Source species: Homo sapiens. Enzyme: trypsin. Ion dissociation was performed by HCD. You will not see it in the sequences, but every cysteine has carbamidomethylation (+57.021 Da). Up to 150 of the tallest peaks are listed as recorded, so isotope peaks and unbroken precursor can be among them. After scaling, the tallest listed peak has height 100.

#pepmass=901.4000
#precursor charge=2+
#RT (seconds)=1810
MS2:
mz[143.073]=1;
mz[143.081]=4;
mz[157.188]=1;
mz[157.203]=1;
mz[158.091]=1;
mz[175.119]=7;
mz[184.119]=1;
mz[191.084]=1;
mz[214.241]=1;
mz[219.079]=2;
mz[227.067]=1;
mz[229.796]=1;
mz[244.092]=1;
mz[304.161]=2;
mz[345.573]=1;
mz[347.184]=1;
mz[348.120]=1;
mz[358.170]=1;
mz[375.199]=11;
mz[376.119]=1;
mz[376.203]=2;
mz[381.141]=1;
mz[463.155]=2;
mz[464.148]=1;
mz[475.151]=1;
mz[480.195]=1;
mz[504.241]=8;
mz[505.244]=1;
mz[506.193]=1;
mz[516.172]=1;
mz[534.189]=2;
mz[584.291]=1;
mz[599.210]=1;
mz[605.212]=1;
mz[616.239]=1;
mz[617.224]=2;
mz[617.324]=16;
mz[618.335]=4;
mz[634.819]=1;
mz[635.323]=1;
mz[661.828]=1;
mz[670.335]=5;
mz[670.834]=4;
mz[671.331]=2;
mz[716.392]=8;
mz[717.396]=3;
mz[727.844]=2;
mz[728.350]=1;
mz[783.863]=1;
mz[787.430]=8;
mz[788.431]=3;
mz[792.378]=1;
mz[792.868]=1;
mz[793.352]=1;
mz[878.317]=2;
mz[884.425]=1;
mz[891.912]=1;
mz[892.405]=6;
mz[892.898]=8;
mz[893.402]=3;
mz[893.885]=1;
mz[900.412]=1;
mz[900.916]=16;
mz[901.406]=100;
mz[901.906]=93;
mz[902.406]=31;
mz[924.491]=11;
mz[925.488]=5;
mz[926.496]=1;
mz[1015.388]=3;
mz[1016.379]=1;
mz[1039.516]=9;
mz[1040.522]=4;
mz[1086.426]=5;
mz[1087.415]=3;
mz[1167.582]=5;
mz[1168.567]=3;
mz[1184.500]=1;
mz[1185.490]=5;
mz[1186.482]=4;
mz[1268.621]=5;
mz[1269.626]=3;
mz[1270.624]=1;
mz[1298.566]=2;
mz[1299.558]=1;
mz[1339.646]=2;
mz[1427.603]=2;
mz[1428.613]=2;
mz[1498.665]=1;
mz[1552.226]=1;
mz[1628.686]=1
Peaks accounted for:
175.119: y1 +R
304.161: y2 +E
375.199: y3 +A
504.241: y4 +E
617.324: y5 +L
716.392: y6 +V
787.430: y7 +A
924.491: y8 +H
1039.516: y9 +D
1167.582: y10 +Q
584.291: y10^2
1268.621: y11 +T
634.819: y11^2
1339.646: y12 +A
670.335: y12^2
727.844: y13^2 +D
792.378: y14^2 +Q(+0.98)
219.079: b2 +SM
348.120: b3 +Q(+0.98)
463.155: b4 +D
534.189: b5 +A
878.317: b8 +TQD
1015.388: b9 +H
1086.426: b10 +A
1185.490: b11 +V
1298.566: b12 +L
1427.603: b13 +E
1498.665: b14 +A
158.091: y1-NH3
358.170: y3-NH3
661.828: y12-NH3^2
783.863: y14-NH3^2
516.172: b5-H2O
617.224: b6-H2O
191.084: a2
506.193: a5
892.405: p-H2O^2
892.898: p-NH3^2
901.406: p^2
244.092: QD internal
376.119: MQ(+0.98)D internal
376.203: y3 13C
505.244: y4 13C
635.323: y11^2 13C
670.834: y12^2 13C
671.331: y12^2 13C2
717.396: y6 13C
728.350: y13^2 13C
788.431: y7 13C
893.402: p-NH3^2 13C
901.906: p^2 13C
902.406: p^2 13C2
925.488: y8 13C
926.496: y8 13C2
1040.522: y9 13C
1269.626: y11 13C
1270.624: y11 13C2
1299.558: b12 13C
1428.613: b13 13C
Candidate peptides:
#1 SMQ(+0.98)DATQDHAVLEAER, confident
Elemental formula: C72H116N22O30S | Monoisotopic mass: 1800.7948 Da | Share of listed intensity explained: 89% | Cleavages seen: 14 of 15 | Protein: Cingulin (CGN, Q9P2M7) | Taxon: Homo sapiens | Measured neutral mass: 1800.785 Da | Stretches of unproven order: S1-M2